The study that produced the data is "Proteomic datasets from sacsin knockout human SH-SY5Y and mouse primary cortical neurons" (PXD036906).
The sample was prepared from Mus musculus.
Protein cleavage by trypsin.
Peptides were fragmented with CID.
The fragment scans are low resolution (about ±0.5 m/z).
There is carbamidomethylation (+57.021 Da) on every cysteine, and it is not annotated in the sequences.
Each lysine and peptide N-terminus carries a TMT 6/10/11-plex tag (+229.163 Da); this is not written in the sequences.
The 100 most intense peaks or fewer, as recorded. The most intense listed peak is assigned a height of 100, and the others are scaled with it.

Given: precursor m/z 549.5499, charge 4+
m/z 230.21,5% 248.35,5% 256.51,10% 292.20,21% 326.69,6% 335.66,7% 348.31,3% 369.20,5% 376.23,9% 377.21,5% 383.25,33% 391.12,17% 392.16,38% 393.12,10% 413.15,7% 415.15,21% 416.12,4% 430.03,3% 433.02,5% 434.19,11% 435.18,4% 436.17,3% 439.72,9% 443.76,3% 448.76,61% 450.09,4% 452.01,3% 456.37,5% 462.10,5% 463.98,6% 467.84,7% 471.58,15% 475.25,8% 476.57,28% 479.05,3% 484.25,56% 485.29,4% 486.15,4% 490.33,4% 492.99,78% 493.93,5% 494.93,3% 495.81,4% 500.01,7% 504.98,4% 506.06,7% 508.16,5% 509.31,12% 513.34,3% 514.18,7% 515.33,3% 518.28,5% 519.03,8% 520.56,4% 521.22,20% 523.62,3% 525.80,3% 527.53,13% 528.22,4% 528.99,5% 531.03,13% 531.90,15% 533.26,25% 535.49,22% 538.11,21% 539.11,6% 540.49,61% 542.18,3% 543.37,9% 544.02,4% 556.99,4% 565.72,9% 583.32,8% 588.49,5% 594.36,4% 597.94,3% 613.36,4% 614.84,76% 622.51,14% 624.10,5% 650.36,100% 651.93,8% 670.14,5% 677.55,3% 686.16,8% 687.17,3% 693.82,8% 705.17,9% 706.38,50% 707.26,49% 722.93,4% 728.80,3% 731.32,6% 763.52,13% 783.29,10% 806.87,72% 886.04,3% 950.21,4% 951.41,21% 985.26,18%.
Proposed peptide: GQPASLLAYLEQAGASPHR
How sure: 0.99
Monoisotopic mass: 2194.1698 Da
Peak identities: y9^2 (476.57), y10^2 (533.26), y11^2 (614.84), y12^2 (650.36), y12^3 (434.19), y14^2 (763.52), y15^2 (806.87), b2 (415.15), b4 (583.32), b6 (783.29), b9^2 (565.72), b10^2 (622.51), a3 (484.25), y3-17 or b6^2 (392.16), b2 M+1 (416.12)